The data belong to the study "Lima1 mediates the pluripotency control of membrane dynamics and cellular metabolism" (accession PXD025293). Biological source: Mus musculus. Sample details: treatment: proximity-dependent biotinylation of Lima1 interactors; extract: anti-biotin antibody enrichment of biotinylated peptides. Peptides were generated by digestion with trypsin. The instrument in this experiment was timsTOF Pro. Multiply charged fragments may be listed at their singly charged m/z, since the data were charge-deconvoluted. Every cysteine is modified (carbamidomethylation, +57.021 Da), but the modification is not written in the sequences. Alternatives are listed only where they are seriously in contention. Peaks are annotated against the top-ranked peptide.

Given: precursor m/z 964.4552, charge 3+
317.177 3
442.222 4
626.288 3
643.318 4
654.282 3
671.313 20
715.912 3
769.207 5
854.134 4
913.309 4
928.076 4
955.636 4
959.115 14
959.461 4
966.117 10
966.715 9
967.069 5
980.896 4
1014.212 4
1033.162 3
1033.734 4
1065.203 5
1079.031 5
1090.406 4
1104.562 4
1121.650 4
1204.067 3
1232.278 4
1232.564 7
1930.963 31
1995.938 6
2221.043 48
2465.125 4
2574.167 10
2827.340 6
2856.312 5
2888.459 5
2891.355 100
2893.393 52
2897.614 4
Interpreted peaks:
643.318: a6
654.282: b6-NH3
671.313: b6
1204.067: y20²⁺
1232.564: y21²⁺
1995.938: y17
2221.043: y19
2574.167: y22-H2O
2891.355: prec
First choice: EGLQGWPQFM[+15.9949]NLLQHSTHSSHSPEK, probability 60%